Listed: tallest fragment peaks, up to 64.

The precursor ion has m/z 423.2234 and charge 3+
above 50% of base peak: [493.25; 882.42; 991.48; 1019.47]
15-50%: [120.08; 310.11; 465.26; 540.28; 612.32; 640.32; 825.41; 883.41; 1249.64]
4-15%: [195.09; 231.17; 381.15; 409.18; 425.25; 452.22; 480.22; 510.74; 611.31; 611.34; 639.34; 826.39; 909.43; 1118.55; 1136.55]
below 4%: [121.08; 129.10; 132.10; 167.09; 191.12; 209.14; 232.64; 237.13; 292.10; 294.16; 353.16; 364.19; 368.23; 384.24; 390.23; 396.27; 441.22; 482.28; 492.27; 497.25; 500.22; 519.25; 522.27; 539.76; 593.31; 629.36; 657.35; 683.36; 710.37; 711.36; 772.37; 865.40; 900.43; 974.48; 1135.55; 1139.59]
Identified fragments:
ion	m/z
y_1	132.10
y_2	231.17
y_3	368.23
y_4	425.25
y_5	540.28
y_6	611.31
y_11	1139.59
b_6	657.35
b_9	900.43
b_10²⁺	519.25
b_11	1136.55
y_5-H2O	522.27
y_6-H2O	593.31
b_5-H2O	492.27
b_5-NH3	493.25
b_6-H2O	639.34
b_6-NH3	640.32
b_7-H2O	710.37
b_7-NH3	711.36
b_8-H2O	825.41
b_8-NH3	826.39
b_9-H2O	882.42
b_9-NH3	883.41
b_10-H2O	1019.47
b_11-H2O	1118.55
a_6	629.36
int. GH-CO	167.09
int. GH	195.09
int. HV-CO	209.14
int. HV	237.13
int. GHV	294.16
int. DGH	310.11
int. ADGH	381.15
int. DGHV	409.18
ID: QPRGAFADGHVL (prob. 0.99)
Modified residues: none
Molecular formula: C56H86N18O16
Monoisotopic mass: 1266.6469 Da
Cleavages seen: 7 of 11
Protein: Nischarin (NISCH, Q9Y2I1)
Location: 961-972
Protein's organism: Homo sapiens
Measured neutral mass: 1266.648 Da
Order not shown by the fragments: P2-F6

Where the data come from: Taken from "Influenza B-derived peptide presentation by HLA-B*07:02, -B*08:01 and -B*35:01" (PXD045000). The sample was sourced from Homo sapiens. Recorded for this sample: strain: C1R.B*07:02; material: B-lymphoblastoid cells; genotype: transfected with HLA-B*07:02; treatment: uninfected; extract: HLA class I peptides immunopurified with W6/32 antibody; fraction: pool 6. The spectra come from peptides that were not subjected to protease digestion. The peptides were measured on Q Exactive.